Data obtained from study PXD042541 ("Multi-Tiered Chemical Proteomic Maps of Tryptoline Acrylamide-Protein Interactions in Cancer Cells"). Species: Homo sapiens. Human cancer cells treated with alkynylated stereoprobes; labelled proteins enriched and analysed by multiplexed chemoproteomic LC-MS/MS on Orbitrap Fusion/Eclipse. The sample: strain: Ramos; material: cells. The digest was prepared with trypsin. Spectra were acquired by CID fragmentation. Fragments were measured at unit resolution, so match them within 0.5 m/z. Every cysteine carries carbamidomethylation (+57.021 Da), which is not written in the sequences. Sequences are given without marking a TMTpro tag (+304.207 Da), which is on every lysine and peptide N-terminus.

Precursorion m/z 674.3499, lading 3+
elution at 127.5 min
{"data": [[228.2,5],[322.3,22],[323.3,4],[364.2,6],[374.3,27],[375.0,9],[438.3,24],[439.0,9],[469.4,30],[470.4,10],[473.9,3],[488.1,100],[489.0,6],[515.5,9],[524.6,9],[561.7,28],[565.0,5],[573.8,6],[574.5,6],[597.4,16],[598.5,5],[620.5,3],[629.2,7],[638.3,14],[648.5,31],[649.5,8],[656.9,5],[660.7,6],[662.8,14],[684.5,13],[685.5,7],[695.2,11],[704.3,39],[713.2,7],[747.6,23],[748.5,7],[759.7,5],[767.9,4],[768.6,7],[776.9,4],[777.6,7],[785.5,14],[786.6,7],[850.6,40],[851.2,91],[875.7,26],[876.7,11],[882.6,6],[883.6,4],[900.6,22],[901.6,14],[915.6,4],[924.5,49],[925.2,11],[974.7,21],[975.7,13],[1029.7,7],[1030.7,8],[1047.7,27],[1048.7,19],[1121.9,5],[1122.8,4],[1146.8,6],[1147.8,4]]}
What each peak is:
- 322.3: y2 +FR
- 469.4: y3 +F
- 597.4: y4 +Q
- 684.5: y5 +S
- 785.5: y6 +T
- 900.6: y7 +D
- 1047.7: y8 +F
- 524.6: y8(2+)
- 1146.8: y9 +V
- 573.8: y9(2+)
- 638.3: y10(2+) +Q
- 648.5: b3 +DEV
- 747.6: b4 +V
- 374.3: b4(2+)
- 875.7: b5 +Q
- 974.7: b6 +V
- 488.1: b6(2+)
- 1121.9: b7 +F
- 561.7: b7(2+)
- 713.2: b10(2+) +DTS
- 850.6: b12(2+) +QF
- 1029.7: y8-H2O
- 515.5: y8-H2O(2+)
- 565.0: y9-H2O(2+)
- 660.7: b9-H2O(2+)
- 704.3: b10-H2O(2+)
- 620.5: a3
- 470.4: y3 13C
- 598.5: y4 13C
- 649.5: b3 13C
- 685.5: y5 13C
- 748.5: b4 13C
- 786.6: y6 13C
- 876.7: b5 13C
- 901.6: y7 13C
- 975.7: b6 13C
- 1048.7: y8 13C
- 1122.8: b7 13C
- 1147.8: y9 13C
Call: DEVVQVFDTSQFFR [99%]
Mods: only the fixed ones
Monoisotopic mass: 2020.0226 Da
Precursor mass error: +2.6 ppm
Cleavages seen: 10 of 13
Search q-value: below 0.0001
From protein: Interferon regulatory factor 8 (IRF8, Q02556)
Taxon: Homo sapiens
Order taken from the database: D1-V3, F13-R14